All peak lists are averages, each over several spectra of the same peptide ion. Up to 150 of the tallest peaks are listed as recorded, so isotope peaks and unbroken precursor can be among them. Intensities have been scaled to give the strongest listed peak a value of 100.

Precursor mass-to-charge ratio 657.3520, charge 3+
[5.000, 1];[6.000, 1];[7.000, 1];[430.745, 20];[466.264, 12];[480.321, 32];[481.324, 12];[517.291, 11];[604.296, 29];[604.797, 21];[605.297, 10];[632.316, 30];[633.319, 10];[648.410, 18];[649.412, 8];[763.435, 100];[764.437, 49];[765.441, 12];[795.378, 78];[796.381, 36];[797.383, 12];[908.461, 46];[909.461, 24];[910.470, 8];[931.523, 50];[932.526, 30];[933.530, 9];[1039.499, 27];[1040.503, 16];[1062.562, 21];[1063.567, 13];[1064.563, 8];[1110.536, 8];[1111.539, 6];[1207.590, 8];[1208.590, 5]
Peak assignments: y5 = 517.291, y6 +D = 632.316, y7 +Y = 795.378, y8 +L = 908.461, y9 +M = 1039.499, y10 +A = 1110.536, y11 +P = 1207.590, y11++ = 604.296, b4 = 480.321, b6 +PA = 648.410, b7 +D = 763.435, b8++ +P = 430.745, b9 +A = 931.523, b9++ = 466.264, b10 +M = 1062.562, b4 isotope = 481.324, y11++ isotope = 604.797, y11++ 2nd isotope = 605.297, y6 isotope = 633.319, b6 isotope = 649.412, b7 isotope = 764.437, b7 2nd isotope = 765.441, y7 isotope = 796.381, y7 2nd isotope = 797.383, y8 isotope = 909.461, y8 2nd isotope = 910.470, b9 isotope = 932.526, b9 2nd isotope = 933.530, y9 isotope = 1040.503, b10 isotope = 1063.567, b10 2nd isotope = 1064.563, y10 isotope = 1111.539, y11 isotope = 1208.590
Hits:
- RLPLPADPAMLYDVDVGK (prob. 0.99)
Mods: none; Chemical formula: C89H144N22O26S; Monoisotopic mass: 1969.0343 Da; Matched intensity: 100%; Cleavages seen: 9 of 17; Residues the ladder does not order: R1-L4, P5-A6, V14-K18

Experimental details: The biological source of the sample is Zea mays. Peptide fragmentation: CID.